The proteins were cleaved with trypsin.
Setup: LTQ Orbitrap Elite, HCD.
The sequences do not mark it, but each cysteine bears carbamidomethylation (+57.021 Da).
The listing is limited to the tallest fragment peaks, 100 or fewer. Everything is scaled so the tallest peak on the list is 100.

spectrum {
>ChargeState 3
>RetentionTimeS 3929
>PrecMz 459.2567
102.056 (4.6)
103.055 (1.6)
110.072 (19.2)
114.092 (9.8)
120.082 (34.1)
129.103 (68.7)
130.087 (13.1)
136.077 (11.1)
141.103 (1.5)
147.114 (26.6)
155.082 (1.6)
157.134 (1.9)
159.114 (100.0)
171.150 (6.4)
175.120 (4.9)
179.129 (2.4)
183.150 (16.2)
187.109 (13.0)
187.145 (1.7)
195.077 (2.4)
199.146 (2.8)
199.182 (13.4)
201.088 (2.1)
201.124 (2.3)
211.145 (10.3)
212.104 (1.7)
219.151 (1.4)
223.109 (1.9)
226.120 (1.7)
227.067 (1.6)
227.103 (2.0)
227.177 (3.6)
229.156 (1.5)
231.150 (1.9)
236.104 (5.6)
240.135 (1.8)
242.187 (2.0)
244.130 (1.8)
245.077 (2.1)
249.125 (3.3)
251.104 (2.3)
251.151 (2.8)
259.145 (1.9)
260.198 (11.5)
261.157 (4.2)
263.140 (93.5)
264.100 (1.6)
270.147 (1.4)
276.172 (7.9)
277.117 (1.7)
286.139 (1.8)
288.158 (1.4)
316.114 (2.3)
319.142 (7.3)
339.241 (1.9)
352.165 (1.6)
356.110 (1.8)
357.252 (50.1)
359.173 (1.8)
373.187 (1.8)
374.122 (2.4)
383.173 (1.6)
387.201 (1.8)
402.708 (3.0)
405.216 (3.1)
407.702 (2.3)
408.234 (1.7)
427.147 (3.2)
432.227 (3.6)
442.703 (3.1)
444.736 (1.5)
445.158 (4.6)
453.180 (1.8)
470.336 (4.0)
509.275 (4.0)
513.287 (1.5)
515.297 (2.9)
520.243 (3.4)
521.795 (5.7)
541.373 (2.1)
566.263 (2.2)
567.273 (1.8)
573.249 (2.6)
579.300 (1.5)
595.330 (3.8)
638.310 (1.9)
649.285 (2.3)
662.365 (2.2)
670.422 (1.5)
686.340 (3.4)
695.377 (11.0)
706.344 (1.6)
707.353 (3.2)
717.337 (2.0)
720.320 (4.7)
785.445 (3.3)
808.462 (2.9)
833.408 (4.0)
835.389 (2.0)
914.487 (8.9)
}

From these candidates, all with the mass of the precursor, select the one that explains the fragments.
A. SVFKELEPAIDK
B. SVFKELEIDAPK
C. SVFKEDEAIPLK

Option C. Tally of matched b and y ions: 6 for A, 6 for B and 14 for C.

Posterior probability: 0.99
Explained peaks: 102.056: imm. E; 120.082: imm. F; 129.103: y1-H2O; 130.087: y1-NH3; 147.114: y1; 159.114: a2; 179.129: y3^2; 187.109: b2; 242.187: y2-H2O; 260.198: y2; 316.114: internal-DEA; 339.241: y3-H2O; 356.110: internal-EDE-H2O; 357.252: y3; 374.122: internal-EDE; 405.216: internal-FKE; 445.158: internal-EDEA; 470.336: y4; 513.287: y9-NH3^2; 520.243: internal-FKED; 521.795: y9^2; 541.373: y5; 595.330: y10^2; 670.422: y6; 706.344: b6; 785.445: y7; 835.389: b7; 914.487: y8